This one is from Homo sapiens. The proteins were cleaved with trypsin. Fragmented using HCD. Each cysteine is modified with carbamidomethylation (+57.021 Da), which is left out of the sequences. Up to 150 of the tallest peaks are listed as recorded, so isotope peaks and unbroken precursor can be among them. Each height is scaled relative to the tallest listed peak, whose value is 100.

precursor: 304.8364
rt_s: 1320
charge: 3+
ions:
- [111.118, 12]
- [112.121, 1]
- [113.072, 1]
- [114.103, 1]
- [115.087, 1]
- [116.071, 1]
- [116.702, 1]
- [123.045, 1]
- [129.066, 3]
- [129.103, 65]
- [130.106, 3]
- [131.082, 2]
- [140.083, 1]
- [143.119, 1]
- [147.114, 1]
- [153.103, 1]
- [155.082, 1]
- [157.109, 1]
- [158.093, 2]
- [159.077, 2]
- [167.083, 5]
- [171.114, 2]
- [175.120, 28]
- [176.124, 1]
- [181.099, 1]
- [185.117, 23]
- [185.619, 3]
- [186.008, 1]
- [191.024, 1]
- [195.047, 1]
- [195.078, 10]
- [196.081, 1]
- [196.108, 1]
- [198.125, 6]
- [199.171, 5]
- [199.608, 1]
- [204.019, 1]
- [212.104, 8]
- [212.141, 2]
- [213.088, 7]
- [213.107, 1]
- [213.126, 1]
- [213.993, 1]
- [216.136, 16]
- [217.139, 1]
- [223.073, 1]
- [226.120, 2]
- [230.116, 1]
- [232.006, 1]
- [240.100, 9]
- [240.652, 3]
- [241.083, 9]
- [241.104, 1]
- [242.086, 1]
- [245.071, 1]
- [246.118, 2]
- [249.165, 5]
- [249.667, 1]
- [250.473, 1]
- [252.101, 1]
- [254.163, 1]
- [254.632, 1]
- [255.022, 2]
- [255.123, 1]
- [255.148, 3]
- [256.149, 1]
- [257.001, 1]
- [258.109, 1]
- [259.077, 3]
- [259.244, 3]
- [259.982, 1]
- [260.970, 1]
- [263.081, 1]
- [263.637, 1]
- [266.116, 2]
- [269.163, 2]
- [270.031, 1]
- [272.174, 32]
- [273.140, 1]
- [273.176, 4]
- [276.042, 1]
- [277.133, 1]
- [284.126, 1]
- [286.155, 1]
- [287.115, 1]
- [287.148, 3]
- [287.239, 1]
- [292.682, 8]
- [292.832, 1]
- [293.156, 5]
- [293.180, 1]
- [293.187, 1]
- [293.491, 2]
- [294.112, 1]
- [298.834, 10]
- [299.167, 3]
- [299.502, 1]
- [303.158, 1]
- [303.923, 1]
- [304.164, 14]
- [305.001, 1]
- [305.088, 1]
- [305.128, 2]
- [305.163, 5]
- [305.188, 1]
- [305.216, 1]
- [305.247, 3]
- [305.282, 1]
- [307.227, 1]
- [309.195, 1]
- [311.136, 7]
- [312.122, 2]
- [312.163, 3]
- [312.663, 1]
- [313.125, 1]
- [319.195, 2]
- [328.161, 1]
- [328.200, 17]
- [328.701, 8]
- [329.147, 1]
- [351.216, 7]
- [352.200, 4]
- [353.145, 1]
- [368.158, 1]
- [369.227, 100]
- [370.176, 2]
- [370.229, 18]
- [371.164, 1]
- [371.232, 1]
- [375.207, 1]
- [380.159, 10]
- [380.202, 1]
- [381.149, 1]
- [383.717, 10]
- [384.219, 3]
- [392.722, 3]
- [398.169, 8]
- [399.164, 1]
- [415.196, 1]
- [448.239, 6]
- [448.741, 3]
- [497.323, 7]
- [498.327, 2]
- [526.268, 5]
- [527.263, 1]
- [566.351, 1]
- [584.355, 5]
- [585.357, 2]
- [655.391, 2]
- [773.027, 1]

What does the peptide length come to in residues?
8 residues.

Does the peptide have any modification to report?
No reportable modification.

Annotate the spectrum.
175.120: y1
272.174: y2
369.227: y3
185.117: y3^2
497.323: y4
249.165: y4^2
584.355: y5
292.682: y5^2
655.391: y6
328.200: y6^2
392.722: y7^2
258.109: b2
329.147: b3
157.109: y1-H2O
158.093: y1-NH3
254.163: y2-H2O
255.148: y2-NH3
351.216: y3-H2O
352.200: y3-NH3
240.652: y4-NH3^2
319.195: y6-H2O^2
383.717: y7-H2O^2
240.100: b2-H2O
241.083: b2-NH3
311.136: b3-H2O
312.122: b3-NH3
398.169: b4-H2O
526.268: b5-H2O
263.637: b5-H2O^2
312.163: b6-H2O^2
230.116: a2
298.834: precursor-H2O^3
131.082: int(AS-CO)
159.077: int(AS)
198.125: int(SK-H2O)
216.136: int(SK)
176.124: y1 isotope
185.619: y3^2 isotope
217.139: int(SK) isotope
241.104: b2-H2O isotope
242.086: b2-NH3 isotope
249.667: y4^2 isotope
256.149: y2-NH3 isotope
273.176: y2 isotope
293.180: y5^2 isotope
299.167: precursor-H2O^3 isotope
299.502: precursor-H2O^3 2nd isotope
312.663: b6-H2O^2 isotope
313.125: b3-NH3 isotope
328.701: y6^2 isotope
370.229: y3 isotope
371.232: y3 2nd isotope
384.219: y7-H2O^2 isotope
498.327: y4 isotope
585.357: y5 isotope

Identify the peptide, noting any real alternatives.
QEASKPPR (almost certain, 99%)

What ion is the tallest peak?
Assignment for m/z 369.227: y3, i.e. the last 3 residues (PPR), charge 1+.